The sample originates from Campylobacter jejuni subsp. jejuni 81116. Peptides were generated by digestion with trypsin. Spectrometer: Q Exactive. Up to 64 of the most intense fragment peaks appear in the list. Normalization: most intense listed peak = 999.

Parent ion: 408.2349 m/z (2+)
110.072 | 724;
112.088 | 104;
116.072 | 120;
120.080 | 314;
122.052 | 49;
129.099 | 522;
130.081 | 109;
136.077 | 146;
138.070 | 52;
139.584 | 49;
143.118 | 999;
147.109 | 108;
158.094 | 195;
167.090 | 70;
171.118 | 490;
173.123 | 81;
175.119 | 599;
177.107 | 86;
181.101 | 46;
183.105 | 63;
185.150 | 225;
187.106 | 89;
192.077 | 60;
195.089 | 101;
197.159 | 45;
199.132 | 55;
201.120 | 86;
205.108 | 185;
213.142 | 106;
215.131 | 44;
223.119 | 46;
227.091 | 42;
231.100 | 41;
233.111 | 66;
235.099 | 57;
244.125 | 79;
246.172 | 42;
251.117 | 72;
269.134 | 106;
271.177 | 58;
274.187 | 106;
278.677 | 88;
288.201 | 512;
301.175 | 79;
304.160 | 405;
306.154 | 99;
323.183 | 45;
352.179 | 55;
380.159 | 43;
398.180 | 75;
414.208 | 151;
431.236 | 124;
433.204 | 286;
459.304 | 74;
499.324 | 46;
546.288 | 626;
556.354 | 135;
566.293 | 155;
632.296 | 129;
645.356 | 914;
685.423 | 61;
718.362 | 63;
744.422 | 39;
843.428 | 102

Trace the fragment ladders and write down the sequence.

The precursor m/z of 408.2349 at charge 2+ translates to a neutral mass of 814.455 Da.

We read the y series from the C-terminus, starting from water plus a proton (19.018):
y1 175.119: +156.101 = R
y2 304.160: +129.041 = E
y3 433.204: +129.044 = E
y4 546.288: +113.084 = L/I
y5 645.356: +99.068 = V
y6 744.422: +99.066 = V
Mass difference, last y ion to MH+: 71.04 = A

The assignment is AVVLEER, and calculation gives its mass as 814.455 Da. The steps do not tell L from I, so the letters chosen there are not shown by the ladders.

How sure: very strong
Identified fragments:
y_1 +R 175.119
y_2 +E 304.160
y_3 +E 433.204
y_4 +L 546.288
y_5 +V 645.356
y_5^2 323.183
y_6 +V 744.422
y_1-NH3 158.094
a_2 143.118
immonium R-NH3 112.088